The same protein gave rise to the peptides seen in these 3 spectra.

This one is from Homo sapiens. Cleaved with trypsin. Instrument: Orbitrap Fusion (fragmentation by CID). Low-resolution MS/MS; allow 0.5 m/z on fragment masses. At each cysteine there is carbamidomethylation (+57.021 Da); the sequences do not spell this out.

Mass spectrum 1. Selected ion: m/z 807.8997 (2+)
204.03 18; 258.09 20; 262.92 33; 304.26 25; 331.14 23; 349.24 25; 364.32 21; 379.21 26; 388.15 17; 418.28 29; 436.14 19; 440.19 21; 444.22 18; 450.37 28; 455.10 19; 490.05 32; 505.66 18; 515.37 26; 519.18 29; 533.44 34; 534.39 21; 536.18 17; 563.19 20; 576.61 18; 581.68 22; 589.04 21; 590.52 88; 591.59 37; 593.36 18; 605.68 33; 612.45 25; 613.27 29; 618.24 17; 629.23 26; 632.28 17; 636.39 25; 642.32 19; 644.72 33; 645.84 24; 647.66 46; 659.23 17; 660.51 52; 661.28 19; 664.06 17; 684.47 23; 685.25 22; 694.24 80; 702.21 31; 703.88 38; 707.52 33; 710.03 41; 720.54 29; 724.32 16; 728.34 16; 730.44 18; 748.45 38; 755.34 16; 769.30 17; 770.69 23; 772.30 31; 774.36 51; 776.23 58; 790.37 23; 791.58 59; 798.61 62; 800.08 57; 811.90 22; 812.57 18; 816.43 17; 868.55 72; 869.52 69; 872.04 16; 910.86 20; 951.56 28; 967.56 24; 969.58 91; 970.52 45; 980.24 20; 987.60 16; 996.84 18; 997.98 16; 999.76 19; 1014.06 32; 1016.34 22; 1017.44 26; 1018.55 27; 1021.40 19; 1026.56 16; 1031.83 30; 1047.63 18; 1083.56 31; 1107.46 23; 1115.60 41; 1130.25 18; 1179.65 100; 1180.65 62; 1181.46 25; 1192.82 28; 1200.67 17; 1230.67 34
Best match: SSFNPITGTM(+15.99)LAGFR
Match probability: 0.99
Marked peaks: y_11+ 1179.65, y_9+ 969.58, y_11++ 590.52, y_8+ 868.55, y_11+ 13C 1180.65, y_12++ 647.66, y_9+ 13C 970.52, b_5+ 533.44, b_4-H2O+ 418.28, y_4+ 450.37, y_9-H2O+ 951.56, b_5-H2O+ 515.37, y_3+ 379.21, b_3-H2O+ or y_2-H2O+ 304.26, b_4+ 436.14, b_7-NH3+ 730.44

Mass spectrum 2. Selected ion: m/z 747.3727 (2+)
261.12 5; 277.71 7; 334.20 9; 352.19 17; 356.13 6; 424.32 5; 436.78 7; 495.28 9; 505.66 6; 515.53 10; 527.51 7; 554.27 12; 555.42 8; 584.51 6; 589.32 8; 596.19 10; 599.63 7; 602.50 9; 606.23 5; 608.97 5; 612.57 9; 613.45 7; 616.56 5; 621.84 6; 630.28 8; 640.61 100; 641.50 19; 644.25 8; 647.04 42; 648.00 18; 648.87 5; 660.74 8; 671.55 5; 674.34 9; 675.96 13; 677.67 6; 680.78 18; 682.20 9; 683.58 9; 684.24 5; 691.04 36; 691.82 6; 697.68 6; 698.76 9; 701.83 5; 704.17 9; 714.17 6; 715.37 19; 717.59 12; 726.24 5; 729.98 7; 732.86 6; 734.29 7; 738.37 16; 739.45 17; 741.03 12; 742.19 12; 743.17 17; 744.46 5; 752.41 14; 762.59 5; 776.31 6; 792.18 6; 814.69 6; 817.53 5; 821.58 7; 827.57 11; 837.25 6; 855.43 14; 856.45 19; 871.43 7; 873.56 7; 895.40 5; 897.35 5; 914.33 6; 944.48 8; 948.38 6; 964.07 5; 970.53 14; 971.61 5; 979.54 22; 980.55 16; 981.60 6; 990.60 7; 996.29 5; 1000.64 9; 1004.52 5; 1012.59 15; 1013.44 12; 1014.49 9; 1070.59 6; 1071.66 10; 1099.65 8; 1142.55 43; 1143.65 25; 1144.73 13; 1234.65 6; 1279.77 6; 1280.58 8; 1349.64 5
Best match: ITHYNLEQAYNK
Match probability: 0.99
Marked peaks: y_10++ 640.61, y_9+ 1142.55, y_11++ 691.04, y_9+ 13C 1143.65, y_8+ 979.54, b_3+ 352.19, y_8+ 13C 980.55, prec-H2O++ 738.37, y_6+ 752.41, b_3-H2O+ 334.20, y_4+ 495.28, b_11++ 674.34, y_6-H2O+ 734.29, b_7+ 871.43, b_9+ 1070.59, y_5-NH3+ 606.23, y_2+ 261.12

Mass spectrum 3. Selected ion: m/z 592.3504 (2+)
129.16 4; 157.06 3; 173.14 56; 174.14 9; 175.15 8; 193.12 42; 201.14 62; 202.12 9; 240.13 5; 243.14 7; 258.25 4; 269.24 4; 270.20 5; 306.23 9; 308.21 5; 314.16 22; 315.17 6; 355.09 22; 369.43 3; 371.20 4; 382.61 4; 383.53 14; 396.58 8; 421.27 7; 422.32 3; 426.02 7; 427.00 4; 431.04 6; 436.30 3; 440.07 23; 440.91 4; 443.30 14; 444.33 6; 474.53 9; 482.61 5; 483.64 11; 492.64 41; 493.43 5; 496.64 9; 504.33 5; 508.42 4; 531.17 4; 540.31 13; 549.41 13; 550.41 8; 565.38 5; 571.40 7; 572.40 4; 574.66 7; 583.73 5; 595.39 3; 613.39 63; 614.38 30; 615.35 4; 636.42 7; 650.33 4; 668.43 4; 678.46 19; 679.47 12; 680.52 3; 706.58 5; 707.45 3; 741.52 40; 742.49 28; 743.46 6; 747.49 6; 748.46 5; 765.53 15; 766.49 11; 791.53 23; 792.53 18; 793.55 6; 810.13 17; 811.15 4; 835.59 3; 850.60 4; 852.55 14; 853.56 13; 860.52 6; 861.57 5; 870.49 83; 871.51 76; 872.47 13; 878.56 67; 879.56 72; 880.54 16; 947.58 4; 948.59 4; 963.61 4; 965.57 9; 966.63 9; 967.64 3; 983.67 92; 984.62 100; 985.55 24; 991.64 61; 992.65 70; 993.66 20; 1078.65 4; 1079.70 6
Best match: SLIEKPPILSS
Match probability: 0.99
Marked peaks: y_9+ 983.67, y_8+ 870.49, b_8+ 878.56, y_6+ 613.39, b_2+ 201.14, b_9+ 991.64, a_2+ 173.14, y_2+ 193.12, y_9++ 492.64, y_7+ 741.52, y_6+ 13C 614.38, b_3+ 314.16, b_7+ 765.53, b_4+ 443.30, y_8-H2O+ 852.55, y_9-NH3+ 966.63, y_9-H2O+ 965.57, y_3+ 306.23, b_5+ 571.40, b_8-H2O+ 860.52, b_7-H2O+ 747.49, y_10-NH3+ 1079.70, b_6+ 668.43, a_8+ 850.60, a_9+ 963.61, y_7++ 371.20, b_6-H2O+ 650.33, y_9-NH3+ 13C 967.64, y_6-H2O+ 595.39

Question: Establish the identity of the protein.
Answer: Mediator of RNA polymerase II transcription subunit 19 (MED19, A0JLT2).

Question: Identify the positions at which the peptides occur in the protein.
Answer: ITHYNLEQAYNK (84-95), SLIEKPPILSS (129-139), SSFNPITGTMLAGFR (139-153).

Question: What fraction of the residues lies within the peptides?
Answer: They cover 15% of the protein, 37 of its 244 residues.